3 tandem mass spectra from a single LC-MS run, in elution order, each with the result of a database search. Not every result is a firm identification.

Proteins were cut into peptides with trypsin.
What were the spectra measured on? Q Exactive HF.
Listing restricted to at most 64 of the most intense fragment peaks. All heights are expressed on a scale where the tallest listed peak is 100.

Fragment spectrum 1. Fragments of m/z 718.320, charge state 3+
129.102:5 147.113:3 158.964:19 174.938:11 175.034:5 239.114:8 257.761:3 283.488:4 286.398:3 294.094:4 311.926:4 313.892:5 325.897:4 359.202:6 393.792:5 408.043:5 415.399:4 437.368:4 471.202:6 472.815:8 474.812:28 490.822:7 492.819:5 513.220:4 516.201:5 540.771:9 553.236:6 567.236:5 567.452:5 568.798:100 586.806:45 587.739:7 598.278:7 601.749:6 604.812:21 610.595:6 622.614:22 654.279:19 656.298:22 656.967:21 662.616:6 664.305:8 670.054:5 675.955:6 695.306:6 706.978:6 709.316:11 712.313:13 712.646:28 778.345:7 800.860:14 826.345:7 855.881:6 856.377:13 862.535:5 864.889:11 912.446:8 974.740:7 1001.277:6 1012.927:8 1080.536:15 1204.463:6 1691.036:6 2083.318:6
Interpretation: AN[+0.9840]THQC[+57.0215]LSC[+57.0215]PAASRPGC[+57.0215]HK - very likely, 85%
Bonds covered: 9 of 18 | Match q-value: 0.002 | Neutral mass: 2151.938 Da
Peak labels: 147.113 [y1+] | 598.278 [y5+] | 912.446 [y8+] | 1080.536 [y10+] | 540.771 [y10++] | 664.305 [y12++] | 800.860 [y14++] | 864.889 [y15++] | 622.614 [y16+++] | 656.298 [y17+++] | 553.236 [b5+] | 826.345 [b7+] | 778.345 [b14++] | 129.102 [y1-H2O+] | 855.881 [y15-H2O++] | 856.377 [y15-NH3++] | 712.313 [parent-H2O+++] | 712.646 [parent-NH3+++]

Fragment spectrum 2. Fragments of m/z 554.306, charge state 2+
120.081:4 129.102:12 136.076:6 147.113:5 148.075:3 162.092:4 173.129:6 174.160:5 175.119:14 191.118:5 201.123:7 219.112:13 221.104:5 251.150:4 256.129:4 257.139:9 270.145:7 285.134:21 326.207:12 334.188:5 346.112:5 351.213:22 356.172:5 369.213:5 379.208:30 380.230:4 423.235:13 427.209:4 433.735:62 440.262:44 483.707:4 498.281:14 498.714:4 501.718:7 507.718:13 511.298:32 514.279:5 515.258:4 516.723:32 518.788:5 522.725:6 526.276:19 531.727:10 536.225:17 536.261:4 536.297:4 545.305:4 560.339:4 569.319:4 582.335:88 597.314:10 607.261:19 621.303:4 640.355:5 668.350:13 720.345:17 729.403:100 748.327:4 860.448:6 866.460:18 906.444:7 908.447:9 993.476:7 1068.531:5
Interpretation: AGIHFAAPPAR - near certain, 99%
Bonds covered: 7 of 10 | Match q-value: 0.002 | Neutral mass: 1106.597 Da
Peak labels: 175.119 [y1+] | 440.262 [y4+] | 511.298 [y5+] | 582.335 [y6+] | 729.403 [y7+] | 866.460 [y8+] | 433.735 [y8++] | 518.788 [y10++] | 379.208 [b4+] | 526.276 [b5+] | 597.314 [b6+] | 668.350 [b7+] | 423.235 [y4-NH3+] | 351.213 [a4+] | 498.281 [a5+] | 569.319 [a6+] | 640.355 [a7+] | 545.305 [parent-H2O++] | 191.118 [FA-CO internal] | 219.112 [FA internal] | 251.150 [IH internal] | 257.139 [HF-CO internal] | 285.134 [HF internal] | 356.172 [HFA internal] | 427.209 [HFAA internal] | 120.081 [Imm-F]

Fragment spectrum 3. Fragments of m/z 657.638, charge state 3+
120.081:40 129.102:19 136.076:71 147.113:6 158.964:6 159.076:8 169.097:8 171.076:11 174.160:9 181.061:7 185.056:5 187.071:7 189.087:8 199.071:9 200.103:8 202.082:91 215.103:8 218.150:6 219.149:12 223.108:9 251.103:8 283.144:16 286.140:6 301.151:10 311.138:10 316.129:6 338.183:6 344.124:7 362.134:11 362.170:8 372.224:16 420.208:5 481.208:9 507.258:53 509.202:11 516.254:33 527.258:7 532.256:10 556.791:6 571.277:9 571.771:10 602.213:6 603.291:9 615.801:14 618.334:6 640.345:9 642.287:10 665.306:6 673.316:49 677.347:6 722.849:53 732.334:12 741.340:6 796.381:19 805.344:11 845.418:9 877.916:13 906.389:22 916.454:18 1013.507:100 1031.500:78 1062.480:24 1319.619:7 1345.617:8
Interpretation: ESYFVDAQPQ[+0.9840]QKEEGSK - toss-up, 50% / ESYFVDAQPQQ[+0.9840]KEEGSK - toss-up, 45%
The site of the modification is ambiguous.
Neutral mass: 1969.892 Da
Peak labels (first sequence): 147.113 [y1+] | 420.208 [y4+] | 677.347 [y6+] | 1031.500 [y9+] | 516.254 [y9++] | 615.801 [y11++] | 1345.617 [y12+] | 673.316 [y12++] | 722.849 [y13++] | 796.381 [y14++] | 877.916 [y15++] | 129.102 [y1-H2O+] | 571.277 [y10-H2O++] | 571.771 [y10-NH3++] | 199.071 [b2-H2O+] | 362.134 [b3-H2O+] | 509.202 [b4-H2O+] | 189.087 [a2+] | 159.076 [DA-CO internal] | 187.071 [DA internal] | 200.103 [AQ internal] | 215.103 [VD internal] | 223.108 [SY-CO internal] | 251.103 [SY internal] | 283.144 [YF-CO internal] | 286.140 [VDA internal] | 311.138 [YF internal] | 362.170 [FVD internal] | 741.340 [PQ[+0.9840]QKEE internal] | 120.081 [Imm-F] | 136.076 [Imm-Y]